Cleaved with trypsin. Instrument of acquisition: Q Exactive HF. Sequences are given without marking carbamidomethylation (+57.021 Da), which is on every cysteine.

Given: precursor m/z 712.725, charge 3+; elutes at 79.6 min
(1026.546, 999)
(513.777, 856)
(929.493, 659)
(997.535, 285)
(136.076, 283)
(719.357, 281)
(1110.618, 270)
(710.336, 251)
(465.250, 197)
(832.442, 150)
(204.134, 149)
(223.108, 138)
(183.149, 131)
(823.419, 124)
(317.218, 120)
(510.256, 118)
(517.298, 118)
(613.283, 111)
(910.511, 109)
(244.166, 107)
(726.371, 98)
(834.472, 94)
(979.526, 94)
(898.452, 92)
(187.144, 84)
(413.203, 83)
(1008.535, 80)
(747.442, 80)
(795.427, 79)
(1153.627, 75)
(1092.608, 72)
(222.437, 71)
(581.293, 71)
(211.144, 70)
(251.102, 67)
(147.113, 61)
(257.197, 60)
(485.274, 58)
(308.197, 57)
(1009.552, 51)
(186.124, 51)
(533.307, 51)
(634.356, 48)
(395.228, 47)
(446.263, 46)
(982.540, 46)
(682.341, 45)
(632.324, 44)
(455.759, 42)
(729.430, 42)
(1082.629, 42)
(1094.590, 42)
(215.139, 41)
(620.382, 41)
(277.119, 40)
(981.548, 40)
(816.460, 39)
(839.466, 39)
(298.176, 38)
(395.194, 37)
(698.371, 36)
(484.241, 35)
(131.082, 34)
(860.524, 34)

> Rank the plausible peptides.
KKFETLSYLPPLSDAELGK - 0.99

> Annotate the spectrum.
147.113  y_1
204.134  y_2
317.218  y_3
446.263  y_4
517.298  y_5
632.324  y_6
719.357  y_7
832.442  y_8
929.493  y_9
465.250  y_9 2+
1026.546  y_10
513.777  y_10 2+
257.197  b_2
533.307  b_4
634.356  b_5
747.442  b_6
834.472  b_7
997.535  b_8
1110.618  b_9
186.124  y_2-H2O
1008.535  y_10-H2O
729.430  b_6-H2O
816.460  b_7-H2O
979.526  b_8-H2O
1092.608  b_9-H2O
1082.629  a_9
183.149  internal LP-CO
187.144  internal TL-CO
211.144  internal LP
215.139  internal TL
223.108  internal SY-CO
251.102  internal SY
277.119  internal FE
298.176  internal PLS
308.197  internal LPP
395.228  internal PPLS
413.203  internal PLSD
484.241  internal PLSDA
510.256  internal PPLSD
581.293  internal PPLSDA
613.283  internal PLSDAE
136.076  Y immonium

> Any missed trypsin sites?
Cleavage did not occur after K1 and K2; the total is 2.

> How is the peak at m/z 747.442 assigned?
The m/z 747.442 peak is b_6, meaning the first 6 residues (KKFETL), charge 1+.

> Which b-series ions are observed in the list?
b2, b4, b5, b6, b7, b8 and b9.

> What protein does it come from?
Ribulose bisphosphate carboxylase small subunit, chloroplastic (RBCS, A0A151T097), residues 65 to 83.